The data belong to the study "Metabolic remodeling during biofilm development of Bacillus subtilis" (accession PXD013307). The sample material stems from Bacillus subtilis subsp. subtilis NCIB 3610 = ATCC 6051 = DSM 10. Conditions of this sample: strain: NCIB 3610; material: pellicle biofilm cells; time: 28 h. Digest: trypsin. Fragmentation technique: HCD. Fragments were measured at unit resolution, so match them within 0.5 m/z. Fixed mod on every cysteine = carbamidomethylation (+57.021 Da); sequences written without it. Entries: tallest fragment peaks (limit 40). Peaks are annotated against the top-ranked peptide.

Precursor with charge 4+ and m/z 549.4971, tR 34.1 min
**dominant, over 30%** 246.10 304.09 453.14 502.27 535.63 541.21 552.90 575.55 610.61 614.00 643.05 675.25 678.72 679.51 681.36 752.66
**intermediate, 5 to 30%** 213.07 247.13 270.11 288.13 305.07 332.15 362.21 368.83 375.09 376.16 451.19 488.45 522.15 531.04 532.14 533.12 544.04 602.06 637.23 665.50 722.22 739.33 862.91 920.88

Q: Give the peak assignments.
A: 681.36 y17+++, 752.66 y12++, 575.55 y14+++, 643.05 y16+++, 610.61 y10++ or b11++, 552.90 y9++, 453.14 y11+++ or b12+++, 678.72 y11++, 614.00 y15+++, 502.27 y12+++, 488.45 y8++ or b9++, 270.11 b3, 739.33 y6

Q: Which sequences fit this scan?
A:
- GPDSDGYFHDEHVGFGFRR, high, 99%

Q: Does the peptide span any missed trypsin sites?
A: 1, C-terminal to R18.

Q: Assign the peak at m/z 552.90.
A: The peak at m/z 552.90 is y9++: the last 9 residues (EHVGFGFRR), charge 2+.

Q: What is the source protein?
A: Asparagine synthetase [glutamine-hydrolyzing] 1 (asnB, P54420), residues 34 to 52.